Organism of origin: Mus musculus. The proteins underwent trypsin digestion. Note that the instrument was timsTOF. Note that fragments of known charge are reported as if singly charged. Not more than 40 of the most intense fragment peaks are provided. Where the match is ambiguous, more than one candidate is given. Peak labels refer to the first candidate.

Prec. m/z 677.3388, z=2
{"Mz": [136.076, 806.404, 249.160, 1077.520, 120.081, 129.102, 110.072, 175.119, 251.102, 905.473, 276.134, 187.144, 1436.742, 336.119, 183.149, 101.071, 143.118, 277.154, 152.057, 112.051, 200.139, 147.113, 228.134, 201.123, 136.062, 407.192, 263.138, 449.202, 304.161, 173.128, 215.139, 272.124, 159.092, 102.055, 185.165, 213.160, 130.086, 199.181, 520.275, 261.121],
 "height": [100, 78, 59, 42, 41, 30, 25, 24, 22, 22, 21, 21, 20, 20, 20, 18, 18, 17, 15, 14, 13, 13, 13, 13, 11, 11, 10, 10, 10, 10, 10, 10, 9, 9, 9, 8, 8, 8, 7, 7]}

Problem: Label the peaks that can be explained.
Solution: y1 +R (175.119), y2 +E (304.161), y6 (806.404), y7 +V (905.473), y9 +GD (1077.520), b2 +LY (277.154), b4 +GD (449.202), a2 (249.160), internal PY (261.121), internal GDV (272.124), internal YGD (336.119), imm. E (102.055), imm. Y (136.076)

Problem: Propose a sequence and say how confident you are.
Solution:
1) LYGDVPYIEER, almost certain, 99%

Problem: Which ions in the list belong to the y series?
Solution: y1, y2, y6, y7 and y9.

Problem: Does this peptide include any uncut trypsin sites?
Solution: There are none.